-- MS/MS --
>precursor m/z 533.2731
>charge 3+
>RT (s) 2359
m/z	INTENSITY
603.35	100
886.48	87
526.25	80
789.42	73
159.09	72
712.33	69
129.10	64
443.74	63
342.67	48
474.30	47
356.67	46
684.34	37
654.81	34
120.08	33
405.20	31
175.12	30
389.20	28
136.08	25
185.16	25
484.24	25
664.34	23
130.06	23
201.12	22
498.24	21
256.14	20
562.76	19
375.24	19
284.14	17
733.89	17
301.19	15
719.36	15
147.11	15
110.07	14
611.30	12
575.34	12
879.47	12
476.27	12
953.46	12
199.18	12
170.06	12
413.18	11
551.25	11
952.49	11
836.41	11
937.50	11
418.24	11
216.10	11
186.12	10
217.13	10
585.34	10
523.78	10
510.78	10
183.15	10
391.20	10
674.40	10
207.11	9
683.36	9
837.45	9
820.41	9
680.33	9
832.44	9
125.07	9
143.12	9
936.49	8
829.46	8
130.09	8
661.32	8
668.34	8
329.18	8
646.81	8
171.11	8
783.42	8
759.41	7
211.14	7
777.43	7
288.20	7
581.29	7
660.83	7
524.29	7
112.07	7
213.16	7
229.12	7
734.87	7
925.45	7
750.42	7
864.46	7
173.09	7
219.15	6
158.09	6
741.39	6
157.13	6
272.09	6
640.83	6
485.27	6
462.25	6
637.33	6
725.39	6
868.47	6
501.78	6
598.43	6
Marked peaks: 110.07 [Imm-H], 158.09 [y1-NH3], 159.09 [Imm-W], 175.12 [y1], 201.12 [internal-SL], 229.12 [internal-EV], 256.14 [internal-WP-CO], 284.14 [internal-WP], 288.20 [y2], 356.67 [b5²⁺], 375.24 [y3], 389.20 [b3], 405.20 [b6²⁺], 413.18 [internal-PWE], 443.74 [y7²⁺], 474.30 [y4], 498.24 [b7²⁺], 526.25 [b4], 562.76 [b8²⁺], 585.34 [y5-H2O], 603.35 [y5], 646.81 [b10-H2O²⁺], 683.36 [y10²⁺], 684.34 [a5], 712.33 [b5], 733.89 [y11²⁺], 789.42 [y6], 868.47 [y7-H2O], 886.48 [y7]
Matches:
#1 MTRHWPWEVSLR - confident, 99%
Mods: none | Chemical formula: C73H108N22O17S | Theoretical neutral mass: 1596.7984 Da | Precursor error: -0.6 ppm

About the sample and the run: Sample details: run type: standard. Ion dissociation was performed by HCD. These are synthetic peptides, not a digest.